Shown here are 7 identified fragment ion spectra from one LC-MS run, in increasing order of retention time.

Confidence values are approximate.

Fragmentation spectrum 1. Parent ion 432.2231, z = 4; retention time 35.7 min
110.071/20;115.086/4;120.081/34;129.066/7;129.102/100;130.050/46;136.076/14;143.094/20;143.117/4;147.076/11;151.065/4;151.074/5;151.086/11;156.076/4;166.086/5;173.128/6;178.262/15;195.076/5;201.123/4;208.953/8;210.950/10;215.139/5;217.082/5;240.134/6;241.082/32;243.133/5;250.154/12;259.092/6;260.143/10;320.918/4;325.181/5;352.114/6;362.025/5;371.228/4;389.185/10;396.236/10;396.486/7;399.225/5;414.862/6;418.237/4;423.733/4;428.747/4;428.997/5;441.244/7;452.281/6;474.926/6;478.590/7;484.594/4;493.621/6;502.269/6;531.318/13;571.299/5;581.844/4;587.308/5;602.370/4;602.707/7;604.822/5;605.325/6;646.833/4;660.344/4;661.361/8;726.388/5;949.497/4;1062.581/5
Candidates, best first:
1. MKELKAYKSELEEQ (90%)
Precursor neutral mass: 1724.863 Da
Interpreted peaks:
ion	m/z
y1	147.076
b2	260.143
b3	389.185
b4	502.269
b10 2+	604.822
b11 2+	661.361
b11 3+	441.244
y1-H2O	129.066
y1-NH3	130.050
y2-NH3	259.092
y11-H2O 2+	660.344
b7-H2O 2+	423.733
KEL internal	371.228
immonium Y	136.076
b10 2+ M+1	605.325

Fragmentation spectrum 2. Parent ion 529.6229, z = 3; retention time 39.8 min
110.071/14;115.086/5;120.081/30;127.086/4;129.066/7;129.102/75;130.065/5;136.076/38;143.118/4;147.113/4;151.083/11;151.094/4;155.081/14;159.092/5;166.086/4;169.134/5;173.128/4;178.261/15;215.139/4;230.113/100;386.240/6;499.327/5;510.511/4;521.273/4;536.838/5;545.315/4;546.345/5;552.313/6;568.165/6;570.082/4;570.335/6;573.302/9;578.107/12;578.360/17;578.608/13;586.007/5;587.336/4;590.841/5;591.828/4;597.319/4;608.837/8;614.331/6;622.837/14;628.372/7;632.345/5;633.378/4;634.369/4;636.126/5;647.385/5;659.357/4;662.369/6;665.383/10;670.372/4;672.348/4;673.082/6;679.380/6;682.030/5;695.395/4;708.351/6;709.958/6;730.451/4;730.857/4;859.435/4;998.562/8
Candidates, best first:
1. GVKTIEANGKM(+15.99)VIPGG (90%)
Precursor neutral mass: 1585.847 Da
Interpreted peaks:
ion	m/z
y3	230.113
b4	386.240
b5	499.327
b6	628.372
b10	998.562
b11 2+	573.302
b12 2+	622.837
b13 2+	679.380
b13-H2O 2+	670.372
a2	129.102

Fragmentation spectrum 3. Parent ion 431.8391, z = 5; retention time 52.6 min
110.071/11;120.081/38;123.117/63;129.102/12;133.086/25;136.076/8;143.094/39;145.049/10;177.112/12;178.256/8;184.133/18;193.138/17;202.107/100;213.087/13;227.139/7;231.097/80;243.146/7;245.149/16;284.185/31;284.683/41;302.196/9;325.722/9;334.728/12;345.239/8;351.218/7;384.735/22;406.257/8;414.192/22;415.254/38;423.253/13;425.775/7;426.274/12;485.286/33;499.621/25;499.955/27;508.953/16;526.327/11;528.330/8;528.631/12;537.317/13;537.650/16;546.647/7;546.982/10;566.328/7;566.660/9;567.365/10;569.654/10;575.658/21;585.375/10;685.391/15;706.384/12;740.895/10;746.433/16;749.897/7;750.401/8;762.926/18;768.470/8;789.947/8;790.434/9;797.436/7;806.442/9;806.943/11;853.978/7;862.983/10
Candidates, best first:
1. FSNRIKVWKDHLISVTPD (90%)
Precursor neutral mass: 2154.159 Da
Interpreted peaks:
ion	m/z
y2	231.097
b6	746.433
b7 2+	423.253
b11 2+	706.384
b12 2+	762.926
b12 3+	508.953
b13 3+	546.647
b14 2+	862.983
b14 3+	575.658
y2-H2O	213.087
b14-H2O 2+	853.978
immonium H	110.071
immonium F	120.081
b13 3+ M+1	546.982

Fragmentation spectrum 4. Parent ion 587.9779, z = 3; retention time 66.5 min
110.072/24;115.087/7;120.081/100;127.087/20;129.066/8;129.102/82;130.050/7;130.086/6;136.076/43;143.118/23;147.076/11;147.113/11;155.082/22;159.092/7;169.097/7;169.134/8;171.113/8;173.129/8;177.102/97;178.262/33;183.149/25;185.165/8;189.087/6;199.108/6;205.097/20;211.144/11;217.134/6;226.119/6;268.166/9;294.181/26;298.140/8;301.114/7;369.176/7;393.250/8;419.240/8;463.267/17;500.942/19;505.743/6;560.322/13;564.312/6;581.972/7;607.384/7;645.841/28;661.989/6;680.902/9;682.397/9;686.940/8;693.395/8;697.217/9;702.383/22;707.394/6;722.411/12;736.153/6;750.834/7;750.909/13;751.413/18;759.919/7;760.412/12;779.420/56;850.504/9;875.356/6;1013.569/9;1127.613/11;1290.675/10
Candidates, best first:
1. GFGPIYNYKDTIVFK (99%)
Precursor neutral mass: 1760.912 Da
Interpreted peaks:
ion	m/z
y1	147.113
y2	294.181
y3	393.250
y5	607.384
y6	722.411
y7	850.504
y8	1013.569
y9	1127.613
y9 2+	564.312
y10	1290.675
y10 2+	645.841
y11 2+	702.383
y12 2+	750.909
y12 3+	500.942
y13 2+	779.420
b2	205.097
y1-H2O	129.102
y1-NH3	130.086
a2	177.102
precursor-H2O 3+	581.972
GP-CO internal	127.087
GP internal	155.082
PI-CO internal	183.149
PI internal	211.144
GPI internal	268.166
immonium F	120.081
immonium Y	136.076
y12 2+ M+1	751.413

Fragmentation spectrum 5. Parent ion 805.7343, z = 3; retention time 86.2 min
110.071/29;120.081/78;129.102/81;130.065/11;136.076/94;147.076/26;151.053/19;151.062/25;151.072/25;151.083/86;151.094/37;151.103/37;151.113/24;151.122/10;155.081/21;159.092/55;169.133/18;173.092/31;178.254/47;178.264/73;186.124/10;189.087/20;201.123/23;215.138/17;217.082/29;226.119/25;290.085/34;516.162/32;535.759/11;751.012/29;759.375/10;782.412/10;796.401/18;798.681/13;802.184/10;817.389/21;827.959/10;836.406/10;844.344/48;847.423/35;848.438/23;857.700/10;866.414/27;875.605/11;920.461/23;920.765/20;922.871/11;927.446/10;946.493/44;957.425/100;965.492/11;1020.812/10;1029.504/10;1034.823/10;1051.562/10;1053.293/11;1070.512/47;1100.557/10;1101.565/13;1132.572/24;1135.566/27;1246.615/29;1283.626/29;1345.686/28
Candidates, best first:
1. DGQKANDDIIVNWVNRTLSEAG (90%)
Precursor neutral mass: 2414.181 Da
Interpreted peaks:
ion	m/z
y2	147.076
y8	847.423
y9	946.493
y10	1132.572
y11	1246.615
y12	1345.686
b8	844.344
b9	957.425
b10	1070.512
b10 2+	535.759
b12	1283.626
immonium W	159.092

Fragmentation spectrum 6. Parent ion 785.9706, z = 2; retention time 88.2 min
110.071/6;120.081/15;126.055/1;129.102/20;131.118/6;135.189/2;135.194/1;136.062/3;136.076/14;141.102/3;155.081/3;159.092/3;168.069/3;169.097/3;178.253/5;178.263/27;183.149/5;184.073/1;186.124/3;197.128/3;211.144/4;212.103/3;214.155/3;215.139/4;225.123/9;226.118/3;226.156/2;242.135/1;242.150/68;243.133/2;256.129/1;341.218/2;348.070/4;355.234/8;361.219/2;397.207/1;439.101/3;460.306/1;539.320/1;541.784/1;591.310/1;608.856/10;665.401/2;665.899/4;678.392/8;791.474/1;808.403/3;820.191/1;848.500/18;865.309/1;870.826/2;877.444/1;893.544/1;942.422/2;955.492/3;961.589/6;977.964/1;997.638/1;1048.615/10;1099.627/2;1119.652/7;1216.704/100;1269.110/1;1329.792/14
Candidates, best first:
1. IQIPASLGLGFISRV (99%)
Precursor neutral mass: 1569.927 Da
Interpreted peaks:
ion	m/z
y3	361.219
y6	678.392
y7	791.474
y8	848.500
y9	961.589
y10	1048.615
y11	1119.652
y12	1216.704
y12 2+	608.856
y13	1329.792
y13 2+	665.401
b2	242.150
b3	355.234
b9	893.544
b2-NH3	225.123
a2	214.155
PA-CO internal	141.102
PA internal	169.097
IP-CO internal	183.149
IP internal	211.144
PAS internal	256.129
LGLG internal	341.218
PASLGL internal	539.320
immonium F	120.081

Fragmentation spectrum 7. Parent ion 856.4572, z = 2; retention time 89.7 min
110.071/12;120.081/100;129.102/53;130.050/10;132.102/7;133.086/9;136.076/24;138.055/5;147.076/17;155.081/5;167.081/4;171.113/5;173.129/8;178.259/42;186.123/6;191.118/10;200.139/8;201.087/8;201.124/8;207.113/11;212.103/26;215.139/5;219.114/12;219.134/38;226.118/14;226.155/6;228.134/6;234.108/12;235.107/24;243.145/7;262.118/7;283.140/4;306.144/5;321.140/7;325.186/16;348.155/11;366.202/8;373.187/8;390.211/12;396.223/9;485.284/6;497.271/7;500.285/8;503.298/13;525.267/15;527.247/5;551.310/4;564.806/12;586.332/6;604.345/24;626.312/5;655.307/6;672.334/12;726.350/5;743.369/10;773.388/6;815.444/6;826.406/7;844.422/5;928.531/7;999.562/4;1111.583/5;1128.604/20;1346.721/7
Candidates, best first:
1. FNKITPNLAEFAFSL (99%)
Precursor neutral mass: 1710.900 Da
Interpreted peaks:
ion	m/z
y1	132.102
y2	219.134
y3	366.202
b2	262.118
b3	390.211
b4	503.298
b5	604.345
b7	815.444
b8	928.531
b9	999.562
b9 2+	500.285
b10	1128.604
b10 2+	564.806
b12	1346.721
y2-H2O	201.124
b3-NH3	373.187
b4-H2O	485.284
b5-H2O	586.332
b10-NH3	1111.583
AFS internal	306.144
PNL internal	325.186
AEF internal	348.155
PNLA internal	396.223
PNLAE internal	525.267
PNLAEF internal	672.334
immonium F	120.081

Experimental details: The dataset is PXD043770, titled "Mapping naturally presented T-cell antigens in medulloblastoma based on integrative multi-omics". Sampled organism(s): Homo sapiens. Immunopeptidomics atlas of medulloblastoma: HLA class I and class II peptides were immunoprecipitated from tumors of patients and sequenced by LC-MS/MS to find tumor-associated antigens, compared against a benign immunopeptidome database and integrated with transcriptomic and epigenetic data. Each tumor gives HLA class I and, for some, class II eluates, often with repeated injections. Experimental condition: material: brain tumor tissue; clinical group: medulloblastoma; extract: HLA class II immunoprecipitation (Tü39 and L243). Protease digestion: not performed. Instrument: Orbitrap Fusion Lumos; fragmentation: HCD.